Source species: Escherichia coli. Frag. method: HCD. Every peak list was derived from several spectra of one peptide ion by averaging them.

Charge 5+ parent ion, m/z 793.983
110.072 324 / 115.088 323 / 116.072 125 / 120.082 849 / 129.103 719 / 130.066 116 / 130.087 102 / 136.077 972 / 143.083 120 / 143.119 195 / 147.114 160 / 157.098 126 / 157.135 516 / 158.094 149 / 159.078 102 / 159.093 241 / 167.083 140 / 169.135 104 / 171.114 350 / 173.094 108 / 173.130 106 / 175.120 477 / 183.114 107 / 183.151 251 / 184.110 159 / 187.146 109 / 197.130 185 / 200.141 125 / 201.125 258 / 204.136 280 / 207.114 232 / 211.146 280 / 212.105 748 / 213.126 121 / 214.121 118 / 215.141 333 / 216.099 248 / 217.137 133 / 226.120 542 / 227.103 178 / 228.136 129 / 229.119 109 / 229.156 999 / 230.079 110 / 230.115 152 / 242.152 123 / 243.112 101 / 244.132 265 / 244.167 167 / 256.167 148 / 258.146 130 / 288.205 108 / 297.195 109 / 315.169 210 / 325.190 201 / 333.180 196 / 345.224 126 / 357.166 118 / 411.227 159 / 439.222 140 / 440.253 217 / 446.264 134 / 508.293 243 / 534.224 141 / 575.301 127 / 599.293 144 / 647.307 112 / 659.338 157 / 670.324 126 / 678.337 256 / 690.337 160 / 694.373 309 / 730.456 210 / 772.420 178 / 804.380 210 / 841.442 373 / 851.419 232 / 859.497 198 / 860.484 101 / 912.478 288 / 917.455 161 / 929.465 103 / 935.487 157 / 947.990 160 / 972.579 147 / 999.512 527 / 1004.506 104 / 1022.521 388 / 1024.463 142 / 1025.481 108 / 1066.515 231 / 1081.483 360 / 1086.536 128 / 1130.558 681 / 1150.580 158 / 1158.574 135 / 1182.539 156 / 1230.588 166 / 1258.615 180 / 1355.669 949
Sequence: IGSFEAALLAYVDRDHAPLMQEIN(+0.98)QTGGYNDEIEGK (0.90)
Modifications: deamidation on N24
Elemental formula: C173H265N45O60S
Intensity explained: 27%
Protein match: ATP synthase subunit alpha (atpA, P0ABB0)
Residues: 464-499
Residues the ladder does not order: I1-G2, F4-Q25, G28-Y29
Identified fragments: 110.072: imm. H, 120.082: imm. F, 129.103: y1-H2O, 130.087: y1-NH3, 136.077: imm. Y, 143.119: a2, 147.114: y1, 171.114: b2, 204.136: y2, 216.099: int. TGG, 256.167: int. AAL, 258.146: b3, 315.169: y3-H2O, 333.180: y3, 446.264: y4, 575.301: y5, 599.293: int. PLMQE, 690.337: y6, 804.380: y7, 1024.463: y9, 1025.481: y9 M+1, 1081.483: y10, 1182.539: y11